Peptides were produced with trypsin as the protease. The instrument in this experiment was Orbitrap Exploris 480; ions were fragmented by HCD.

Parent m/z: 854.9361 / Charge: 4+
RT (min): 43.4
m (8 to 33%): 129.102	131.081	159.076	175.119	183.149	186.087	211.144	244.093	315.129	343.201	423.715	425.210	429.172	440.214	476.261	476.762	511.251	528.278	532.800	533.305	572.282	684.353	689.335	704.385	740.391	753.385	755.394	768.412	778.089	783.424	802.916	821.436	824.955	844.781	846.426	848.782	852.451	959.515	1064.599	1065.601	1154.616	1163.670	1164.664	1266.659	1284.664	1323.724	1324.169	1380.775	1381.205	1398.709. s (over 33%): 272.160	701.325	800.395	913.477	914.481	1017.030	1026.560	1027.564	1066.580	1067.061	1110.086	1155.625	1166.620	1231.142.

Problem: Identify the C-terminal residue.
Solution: Arginine, i.e. R.

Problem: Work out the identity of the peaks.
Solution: 175.119 [y1 +R]; 846.426 [y7]; 423.715 [y7++]; 689.335 [y12++]; 753.385 [y13++ +K]; 802.916 [y14++ +V]; 852.451 [y15++ +V]; 959.515 [y17++ +TL]; 1017.030 [y18++ +D]; 1110.086 [y20++ +SV]; 740.391 [y20+++]; 1166.620 [y21++ +L]; 778.089 [y21+++]; 1231.142 [y22++ +E]; 1266.659 [y23++ +A]; 844.781 [y23+++]; 159.076 [b2 +SA]; 272.160 [b3 +L]; 343.201 [b4 +A]; 528.278 [b6 +NA]; 440.214 [b5-NH3]; 511.251 [b6-NH3]; 131.081 [a2]; 186.087 [internal AN]; 244.093 [internal EN]; 315.129 [internal NAE]; 429.172 [internal NAEN]

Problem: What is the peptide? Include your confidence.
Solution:
* SALANAENNAELSVDTLVVKSVMVDEGPTMRR - high, 99%
Looks chimeric with: VPSKEEIAPIVNEQLIVEFYSR, 3+, precursor 854.13. Ions: 572.282 [y4]; 701.325 [y5]; 783.424 [b7]; 800.395 [y6]; 913.477 [y7]; 1026.560 [y8]; 1064.599 [b10]; 1154.616 [y9]; 1163.670 [b11]